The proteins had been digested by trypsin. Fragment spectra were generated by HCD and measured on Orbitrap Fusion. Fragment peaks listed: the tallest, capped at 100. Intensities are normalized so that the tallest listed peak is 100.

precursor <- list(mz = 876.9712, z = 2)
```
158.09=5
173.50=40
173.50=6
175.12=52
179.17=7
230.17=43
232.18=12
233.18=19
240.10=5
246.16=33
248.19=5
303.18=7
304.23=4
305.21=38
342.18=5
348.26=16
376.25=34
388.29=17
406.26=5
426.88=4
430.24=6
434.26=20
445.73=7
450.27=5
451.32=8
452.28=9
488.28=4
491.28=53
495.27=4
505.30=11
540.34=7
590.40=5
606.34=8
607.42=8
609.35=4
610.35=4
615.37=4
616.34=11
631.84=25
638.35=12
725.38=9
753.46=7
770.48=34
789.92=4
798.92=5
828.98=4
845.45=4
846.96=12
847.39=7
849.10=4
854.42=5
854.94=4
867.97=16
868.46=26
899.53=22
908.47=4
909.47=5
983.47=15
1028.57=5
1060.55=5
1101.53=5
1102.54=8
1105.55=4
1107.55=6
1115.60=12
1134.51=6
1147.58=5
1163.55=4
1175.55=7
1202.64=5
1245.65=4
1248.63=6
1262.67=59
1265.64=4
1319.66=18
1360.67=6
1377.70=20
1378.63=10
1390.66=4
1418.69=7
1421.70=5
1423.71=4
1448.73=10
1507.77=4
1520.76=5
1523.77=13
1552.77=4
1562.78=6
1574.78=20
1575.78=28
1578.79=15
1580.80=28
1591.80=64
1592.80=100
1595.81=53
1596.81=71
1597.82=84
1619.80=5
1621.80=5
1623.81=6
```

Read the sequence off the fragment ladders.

Neutral mass 1751.928 Da (precursor m/z 876.9712, 2+).

y series (read from the C-terminus; start 19.018, water plus a proton):
y1 175.12: +156.10 = R
y2 607.42: +432.30 = K(+304.21)
y3 770.48: +163.06 = Y
y4 899.53: +129.05 = E
y5 1028.57: +129.04 = E
y6 1115.60: +87.03 = S
y7 1262.67: +147.07 = F
y8 1377.70: +115.03 = D
From the last y ion up to MH+: 375.24 = A with the terminal +304.21

Starting from a proton (1.007), the b series reads from the N-terminus:
b1 376.25: +375.24 = A with the terminal +304.21
b2 491.28: +115.03 = D
b3 638.35: +147.07 = F
b4 725.38: +87.03 = S
b5 854.42: +129.04 = E
b6 983.47: +129.05 = E
From the final b ion to the full peptide (MH+, water subtracted): 751.45 = an unresolved gap

We match the spectrum to [+304.2071]-ADFSEEYK[+304.2071]R, calculated mass 1751.934 Da.

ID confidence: very high, 99%
Identified fragments: y1-NH3 (158.09) | y1 (175.12) | cleaved tag (305.21) | a1 (348.26) | b1 (376.25) | y4++ (450.27) | b2 (491.28) | y2-NH3 (590.40) | y2 (607.42) | a3 (610.35) | y7++ (631.84) | b3 (638.35) | b4 (725.38) | y3-NH3 (753.46) | y3 (770.48) | b8++ (789.92) | b5 (854.42) | prec-H2O++ (867.97) | prec-NH3++ (868.46) | y4 (899.53) | b6 (983.47) | y5 (1028.57) | y6 (1115.60) | y7-NH3 (1245.65) | y7 (1262.67) | y8-NH3 (1360.67) | y8 (1377.70)